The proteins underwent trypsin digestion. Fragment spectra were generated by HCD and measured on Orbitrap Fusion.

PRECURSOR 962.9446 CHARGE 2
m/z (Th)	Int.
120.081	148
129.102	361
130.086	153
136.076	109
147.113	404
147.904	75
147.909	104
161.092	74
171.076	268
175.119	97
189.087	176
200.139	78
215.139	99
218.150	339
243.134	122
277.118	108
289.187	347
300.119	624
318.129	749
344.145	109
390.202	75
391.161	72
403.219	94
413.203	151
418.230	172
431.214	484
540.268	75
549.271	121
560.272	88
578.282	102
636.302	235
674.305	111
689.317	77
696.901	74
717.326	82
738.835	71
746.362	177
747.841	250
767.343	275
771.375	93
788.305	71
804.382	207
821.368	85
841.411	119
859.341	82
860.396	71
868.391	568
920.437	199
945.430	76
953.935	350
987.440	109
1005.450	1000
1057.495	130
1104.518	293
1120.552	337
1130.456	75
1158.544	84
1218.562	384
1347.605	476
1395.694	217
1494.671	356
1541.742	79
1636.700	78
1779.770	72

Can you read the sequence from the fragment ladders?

Converting the precursor at m/z 962.9446 (2+) to neutral mass gives 1923.875 Da.

The y series is read from the C-terminus and starts from water plus a proton (19.018):
y1 147.113: +128.095 = K
y2 218.150: +71.037 = A
y3 289.187: +71.037 = A
y4 418.230: +129.043 = E
y5 549.271: +131.041 = M
y6 636.302: +87.031 = S
y7 767.343: +131.041 = M
y8 868.391: +101.048 = T
y9 1005.450: +137.059 = H
y10 1104.518: +99.068 = V
y11 1218.562: +114.044 = N
y12 1347.605: +129.043 = E
y13 1494.671: +147.066 = F
MH+ exceeds the last y ion by 430.21, corresponding to an unassigned stretch

b-ion series, N-terminus onward, starting at 1.007 (a proton):
b2 189.087: +188.080 = maybe G + M, or S + T; order not shown
b3 318.129: +129.042 = E
b4 431.214: +113.085 = L/I
b5 578.282: +147.068 = F
b7 821.368: +243.086 = maybe D + Q, or E + N, or G + W; order not shown
b8 920.437: +99.069 = V
b9 1057.495: +137.058 = H
b10 1158.544: +101.049 = T
b(n) 1636.700: +478.156 = an unassigned stretch
From: last b ion; to: whole peptide (MH+ - H2O); difference: 270.17 = an unassigned stretch

That gives {188.080}ELFENVHTMSMEAAK; these steps do not settle the rest. Mass does not tell L from I, so L stands for either.

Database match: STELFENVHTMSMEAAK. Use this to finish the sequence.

The gap of 188.080 is ST, calculated 188.080.
Its calculated mass is 1923.871 Da, and the precursor gives 1923.875.

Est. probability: 99%
Labelled peaks: 120.081: imm(F) | 129.102: y1-H2O | 130.086: y1-NH3 | 147.113: y1 | 161.092: a2 | 171.076: b2-H2O | 189.087: b2 | 200.139: y2-H2O | 215.139: internal EL-CO | 218.150: y2 | 243.134: internal EL | 277.118: internal FE | 289.187: y3 | 300.119: b3-H2O | 318.129: b3 | 390.202: internal ELF | 391.161: internal FEN | 403.219: a4 | 413.203: b4-H2O | 418.230: y4 | 431.214: b4 | 549.271: y5 | 560.272: b5-H2O | 578.282: b5 | 636.302: y6 | 674.305: y12++ | 689.317: b6-H2O | 738.835: y13-H2O++ | 747.841: y13++ | 767.343: y7 | 804.382: y14++ | 821.368: b7 | 860.396: y15-NH3++ | 868.391: y8 | 920.437: b8 | 953.935: precursor-H2O++ | 987.440: y9-H2O | 1005.450: y9 | 1057.495: b9 | 1104.518: y10 | 1158.544: b10 | 1218.562: y11 | 1347.605: y12 | 1494.671: y13 | 1636.700: b14